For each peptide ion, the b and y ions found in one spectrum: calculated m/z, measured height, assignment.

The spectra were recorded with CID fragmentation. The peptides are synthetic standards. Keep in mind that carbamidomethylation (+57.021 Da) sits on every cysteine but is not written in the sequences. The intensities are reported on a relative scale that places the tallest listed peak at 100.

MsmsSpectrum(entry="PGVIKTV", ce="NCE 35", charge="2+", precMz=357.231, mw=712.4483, msms=[(495.3289,100,"b5"),(616.4028,76,"y6"),(298.6920,75,"b6^2"),(219.1339,60,"y2"),(367.2340,54,"b4"),(254.1499,53,"b3"),(460.3130,44,"y4"),(155.0815,41,"b2"),(559.3813,41,"y5"),(347.2289,38,"y3"),(596.3766,13,"b6"),(118.0863,8,"y1"),(280.1943,8,"y5^2"),(248.1681,3,"b5^2"),(308.7050,2,"y6^2")])

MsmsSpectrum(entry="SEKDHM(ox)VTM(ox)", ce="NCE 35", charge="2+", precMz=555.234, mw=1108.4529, msms=[(944.4142,100,"b8"),(267.1009,60,"y2"),(472.7108,60,"b8^2"),(843.3665,52,"b7"),(447.1964,48,"y7^2"),(513.2047,45,"y4"),(166.0532,31,"y1"),(597.2627,27,"b5"),(460.2038,23,"b4"),(650.2637,23,"y5"),(744.2981,16,"b6"),(765.2906,13,"y6"),(511.7177,12,"y8^2"),(217.0819,11,"b2"),(366.1693,9,"y3"),(893.3856,9,"y7"),(422.1869,7,"b7^2"),(372.6527,5,"b6^2"),(345.1768,3,"b3"),(383.1489,1,"y6^2")])

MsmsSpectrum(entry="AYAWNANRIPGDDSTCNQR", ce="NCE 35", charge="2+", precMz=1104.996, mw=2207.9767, msms=[(765.3308,100,"y6"),(1444.6604,98,"b13"),(880.3577,92,"y7"),(1329.6334,90,"b12"),(1149.4590,45,"y10"),(1060.5323,35,"b9"),(766.8472,29,"y13^2"),(947.4482,21,"b8"),(1262.5430,14,"y11"),(1069.4771,10,"y18^2"),(1052.4061,8,"y9"),(859.3871,6,"y15^2"),(678.2988,5,"y5"),(1531.6924,4,"b14"),(802.3657,3,"y14^2"),(952.4268,3,"y16^2"),(987.9454,3,"y17^2"),(995.3847,3,"y8"),(1532.6870,3,"y13"),(577.2511,2,"y4"),(606.2671,2,"b5"),(677.3042,2,"b6"),(896.8890,2,"b16^2"),(953.9105,2,"b17^2"),(1017.9398,2,"b18^2"),(1214.6066,2,"b11"),(1632.7401,2,"b15"),(709.8257,1,"y12^2"),(1792.7708,1,"b16"),(1906.8137,1,"b17")])

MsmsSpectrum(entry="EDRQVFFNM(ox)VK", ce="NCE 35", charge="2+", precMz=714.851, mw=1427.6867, msms=[(592.8159,100,"y9^2"),(650.3293,69,"y10^2"),(628.3049,19,"b5"),(775.3734,19,"b6"),(801.3964,19,"y6"),(654.3279,12,"y5"),(922.4418,12,"b7"),(1282.5885,12,"b10"),(507.2596,6,"y4"),(1036.4846,6,"b8"),(1183.5200,6,"b9")])

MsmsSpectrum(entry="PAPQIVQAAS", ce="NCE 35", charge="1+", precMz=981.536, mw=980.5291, msms=[(876.4938,100,"b9"),(805.4567,59,"b8"),(813.4465,53,"y8"),(606.3610,30,"b6"),(734.4196,27,"b7"),(507.2926,11,"b5"),(394.2085,4,"b4"),(716.3937,3,"y7"),(884.4836,2,"y9"),(588.3351,1,"y6")])

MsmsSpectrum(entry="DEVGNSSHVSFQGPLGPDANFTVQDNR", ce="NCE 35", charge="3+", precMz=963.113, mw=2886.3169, msms=[(800.8893,100,"y15^2"),(1276.5917,84,"y11"),(806.3735,64,"b16^2"),(667.3102,63,"y12^2"),(1287.5601,50,"b12"),(772.3786,47,"y14^2"),(638.7994,46,"y11^2"),(732.3635,45,"y6"),(1078.4875,44,"b21^2"),(1333.6132,44,"y12"),(532.2474,37,"y4"),(1178.5457,35,"b23^2"),(777.8628,32,"b15^2"),(879.4319,29,"y7"),(864.9186,28,"y16^2"),(993.4749,28,"y8"),(1554.7183,28,"b15"),(1344.5815,26,"b13"),(947.9319,24,"b19^2"),(1272.5967,24,"y24^2"),(631.3158,21,"y5"),(1004.9534,20,"b20^2"),(1179.5389,20,"y10"),(938.4528,18,"y17^2"),(1064.5120,17,"y9"),(1242.5750,17,"b24^2"),(1611.7397,17,"b16"),(925.4010,16,"b9"),(1129.0115,14,"b22^2"),(912.4134,13,"b18^2"),(1159.5015,13,"b11"),(1012.4330,12,"b10"),(1244.0861,12,"y23^2"),(1300.0884,11,"b25^2"),(532.7596,10,"y9^2"),(289.1619,9,"y2"),(404.1888,9,"y3"),(721.3207,8,"b14^2"),(981.9689,8,"y18^2"),(1143.5486,7,"y21^2"),(1100.0325,6,"y20^2"),(515.2096,5,"b5"),(672.7944,5,"b13^2"),(723.8522,4,"y13^2"),(826.3326,4,"b8"),(1031.5031,4,"y19^2"),(602.2416,3,"b6"),(1187.0646,3,"y22^2"),(1357.1099,3,"b26^2"),(1446.6971,3,"y13"),(1600.7714,3,"y15"),(344.1452,2,"b3"),(644.2836,2,"b12^2"),(854.8999,2,"b17^2"),(1543.7500,2,"y14"),(401.1667,1,"b4"),(440.2196,1,"y7^2"),(689.2737,1,"b7")])

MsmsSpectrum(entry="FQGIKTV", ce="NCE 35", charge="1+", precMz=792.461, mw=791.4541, msms=[(675.3824,100,"b6"),(446.2398,72,"b4"),(333.1557,54,"b3"),(347.2289,37,"y3"),(574.3348,34,"b5"),(276.1343,33,"b2"),(517.3344,32,"y5"),(460.3130,4,"y4"),(645.3930,2,"y6")])

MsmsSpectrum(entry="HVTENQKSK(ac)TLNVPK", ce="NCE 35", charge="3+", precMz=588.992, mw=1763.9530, msms=[(764.9201,100,"y13^2"),(814.4543,27,"y14^2"),(761.4046,20,"b13^2"),(237.1346,16,"b2"),(244.1656,16,"y2"),(928.5462,15,"y8"),(649.8750,9,"y11^2"),(671.4086,8,"y6"),(709.3264,8,"b6"),(711.8704,7,"b12^2"),(570.3610,5,"y5"),(714.3963,5,"y12^2"),(837.4213,5,"b7"),(841.5142,5,"y7"),(581.2678,4,"b5"),(457.2769,3,"y4"),(467.2249,3,"b4"),(528.8242,3,"y9^2"),(343.2340,2,"y3"),(464.7767,2,"y8^2"),(547.7831,2,"b9^2"),(598.3069,2,"b10^2"),(654.8489,2,"b11^2"),(1056.6411,2,"y9"),(338.1823,1,"b3"),(462.7303,1,"b8^2")])

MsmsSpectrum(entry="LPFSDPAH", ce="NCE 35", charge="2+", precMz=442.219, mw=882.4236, msms=[(385.6770,100,"y7^2"),(324.1666,31,"y3"),(673.2940,30,"y6"),(560.2715,27,"b5"),(728.3614,12,"b7"),(211.1441,10,"b2"),(337.1506,10,"y6^2"),(526.2256,10,"y5"),(156.0768,9,"y1"),(770.3468,6,"y7"),(358.2125,4,"b3"),(227.1139,3,"y2")])

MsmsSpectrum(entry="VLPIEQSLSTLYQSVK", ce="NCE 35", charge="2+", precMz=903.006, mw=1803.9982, msms=[(796.9302,100,"y14^2"),(925.4989,13,"y8"),(624.3351,11,"y5"),(880.5139,9,"b8"),(838.4669,7,"y7"),(1125.6150,6,"y10"),(1253.6736,5,"y11"),(737.4192,4,"y6"),(1038.5830,4,"y9"),(1344.7410,4,"b12"),(1382.7162,4,"y12"),(333.2133,3,"y3"),(461.2718,3,"y4"),(680.3978,3,"b6"),(767.4298,3,"b7"),(967.5459,3,"b9"),(1181.6776,3,"b11"),(1472.7996,3,"b13"),(853.4722,2,"y15^2"),(1592.8530,2,"y14"),(552.3392,1,"b5"),(1068.5935,1,"b10")])

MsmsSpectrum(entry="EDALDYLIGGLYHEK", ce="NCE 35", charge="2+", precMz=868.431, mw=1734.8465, msms=[(803.4046,100,"y7"),(916.4887,53,"y8"),(746.3832,37,"y6"),(1029.5728,30,"y9"),(1192.6361,24,"y10"),(689.3617,18,"y5"),(1307.6631,17,"y11"),(820.3723,16,"b7"),(576.2776,13,"y4"),(933.4564,11,"b8"),(707.2883,8,"b6"),(413.2143,7,"y3"),(1460.7056,5,"b13"),(544.2249,4,"b5"),(596.8217,4,"y10^2"),(710.8772,4,"y12^2"),(654.3351,3,"y11^2"),(990.4778,3,"b9"),(1047.4993,3,"b10"),(1160.5834,3,"b11"),(1589.7482,3,"b14"),(276.1554,2,"y2"),(316.1139,2,"b3"),(1323.6467,2,"b12"),(1420.7471,2,"y12")])

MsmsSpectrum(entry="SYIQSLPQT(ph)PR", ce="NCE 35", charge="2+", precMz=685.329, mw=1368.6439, msms=[(678.2971,100,"y5"),(878.4131,25,"y7"),(560.2816,22,"y9^2"),(791.3811,16,"y6"),(579.2773,11,"b5"),(272.1717,9,"y2"),(364.1867,9,"b3"),(581.2443,8,"y4"),(503.7395,7,"y8^2"),(251.1026,6,"b2"),(492.2453,6,"b4"),(339.6522,5,"y5^2"),(641.8132,5,"y10^2"),(453.1857,4,"y3"),(1006.4717,4,"y8"),(692.3614,2,"b6"),(917.4727,2,"b8"),(396.1942,1,"y6^2"),(1098.4867,1,"b9")])